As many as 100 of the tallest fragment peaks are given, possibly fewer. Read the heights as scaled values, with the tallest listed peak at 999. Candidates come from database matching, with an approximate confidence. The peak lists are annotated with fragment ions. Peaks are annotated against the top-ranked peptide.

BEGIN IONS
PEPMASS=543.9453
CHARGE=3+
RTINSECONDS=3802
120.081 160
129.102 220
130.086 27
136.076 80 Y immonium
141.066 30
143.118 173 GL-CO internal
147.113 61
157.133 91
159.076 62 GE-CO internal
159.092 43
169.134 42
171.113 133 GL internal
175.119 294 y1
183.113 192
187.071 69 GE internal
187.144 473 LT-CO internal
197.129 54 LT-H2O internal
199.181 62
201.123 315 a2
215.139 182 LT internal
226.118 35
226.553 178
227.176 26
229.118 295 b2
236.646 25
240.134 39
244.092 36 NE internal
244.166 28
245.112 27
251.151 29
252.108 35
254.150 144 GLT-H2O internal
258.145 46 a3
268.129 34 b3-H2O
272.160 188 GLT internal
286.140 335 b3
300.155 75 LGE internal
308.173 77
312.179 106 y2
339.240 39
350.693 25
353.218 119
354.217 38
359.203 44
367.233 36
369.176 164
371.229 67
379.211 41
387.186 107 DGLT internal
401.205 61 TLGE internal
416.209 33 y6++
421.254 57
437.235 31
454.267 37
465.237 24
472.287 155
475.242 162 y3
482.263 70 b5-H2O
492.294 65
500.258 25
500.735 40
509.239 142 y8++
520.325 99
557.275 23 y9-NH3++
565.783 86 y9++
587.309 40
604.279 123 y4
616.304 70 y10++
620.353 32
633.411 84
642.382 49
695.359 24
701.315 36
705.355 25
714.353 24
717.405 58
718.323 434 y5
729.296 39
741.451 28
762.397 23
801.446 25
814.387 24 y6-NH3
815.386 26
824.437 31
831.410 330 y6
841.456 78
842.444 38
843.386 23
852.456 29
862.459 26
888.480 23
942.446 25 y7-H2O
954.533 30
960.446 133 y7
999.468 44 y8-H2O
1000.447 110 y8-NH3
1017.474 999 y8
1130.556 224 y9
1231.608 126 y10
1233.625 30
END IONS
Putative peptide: LDGLTLGEINEYHR, 99%
Chemical formula: C71H112N20O24; Error: -1.1 ppm; Cleavages seen: 12 of 13; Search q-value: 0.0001; Source protein: Alpha-mannosidase (Ferpe_1013, H9UC79); Position in protein: 83-96; Protein's organism: Fervidobacterium pennivorans; Precursor neutral mass: 1628.814 Da; Order not shown by the fragments: L1-D2

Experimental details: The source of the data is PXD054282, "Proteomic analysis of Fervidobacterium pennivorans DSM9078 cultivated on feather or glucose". Organism(s): Fervidobacterium pennivorans DSM 9078. Proteolytic enzyme: trypsin. What were the spectra measured on? Orbitrap Exploris 480.